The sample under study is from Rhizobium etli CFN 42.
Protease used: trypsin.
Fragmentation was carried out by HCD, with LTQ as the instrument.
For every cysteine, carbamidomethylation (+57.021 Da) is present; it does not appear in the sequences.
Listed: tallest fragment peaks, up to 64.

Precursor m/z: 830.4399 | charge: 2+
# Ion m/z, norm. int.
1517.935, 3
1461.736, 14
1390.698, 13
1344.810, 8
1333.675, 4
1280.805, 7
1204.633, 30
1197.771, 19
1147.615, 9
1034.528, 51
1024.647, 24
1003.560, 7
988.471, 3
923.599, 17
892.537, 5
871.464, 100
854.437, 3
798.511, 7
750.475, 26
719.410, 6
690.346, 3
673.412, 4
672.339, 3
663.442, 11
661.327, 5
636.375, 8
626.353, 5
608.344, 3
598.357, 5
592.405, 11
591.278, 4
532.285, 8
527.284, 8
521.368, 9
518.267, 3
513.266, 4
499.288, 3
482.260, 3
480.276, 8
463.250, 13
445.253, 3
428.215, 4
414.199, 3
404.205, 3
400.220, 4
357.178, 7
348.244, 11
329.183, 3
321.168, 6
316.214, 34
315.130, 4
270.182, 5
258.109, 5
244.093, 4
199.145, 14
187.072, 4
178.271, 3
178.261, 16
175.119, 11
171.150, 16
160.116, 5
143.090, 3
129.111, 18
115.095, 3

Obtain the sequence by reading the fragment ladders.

Since the precursor at m/z 830.4399 has charge 2+, its neutral mass is 1658.865 Da.

y ladder as read from the C-terminus, with water plus a proton (19.018) as the base:
y1 175.119: +156.101 = R
y? 445.253: +270.134 = a gap that could be N + R
y? 532.285: +87.032 = S
y? 661.327: +129.042 = E
y? 871.464: +210.137 = a gap that could be L/I + P
y? 1034.528: +163.064 = Y
y? 1147.615: +113.087 = L/I
y? 1204.633: +57.018 = G
y? 1333.675: +129.042 = E
y? 1390.698: +57.023 = G
y? 1461.736: +71.038 = A
What remains between the final y ion and the whole peptide (MH+)? 198.14 = maybe V + V

The b ions, taken from the N-terminus, build up from a proton (1.007):
b2 199.145: +198.138 = maybe V + V
b3 270.182: +71.037 = A
b? 513.266: +243.084 = a gap that could be D + Q, or E + N, or G + W
b? 626.353: +113.087 = L/I

Combined: <198.138>AGEGLY<210.137>ES<270.134>R. These steps give only the mass of each gap. L stands for leucine or isoleucine, which have the same mass.

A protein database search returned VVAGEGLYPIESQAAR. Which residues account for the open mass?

The gap of 198.138 is VV, calculated 198.137.
The gap of 210.137 is PI, calculated 210.137.
The gap of 270.134 is QAA, calculated 270.133.
The peptide's calculated mass is 1658.863 Da.

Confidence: 0.99
Peak identities:
| m/z | ion |
|---|---|
| 871.464 | y8 |
| 1034.528 | y9 |
| 1204.633 | y11 |
| 171.150 | a2 |
| 1461.736 | y14 |
| 199.145 | b2 |
| 1390.698 | y13 |
| 175.119 | y1 |
| 1147.615 | y10 |
| 532.285 | y5 |
| 357.178 | internal VAGE |
| 258.109 | internal AGE |
| 626.353 | b7 |
| 661.327 | y6 |
| 270.182 | b3 |
| 598.357 | a7 |
| 513.266 | b6 |
| 315.130 | internal AGEG |
| 1333.675 | y12 |
| 187.072 | internal GE |
| 244.093 | internal GEG |
| 445.253 | y4 |
| 854.437 | y8-NH3 |
| 608.344 | b7-H2O |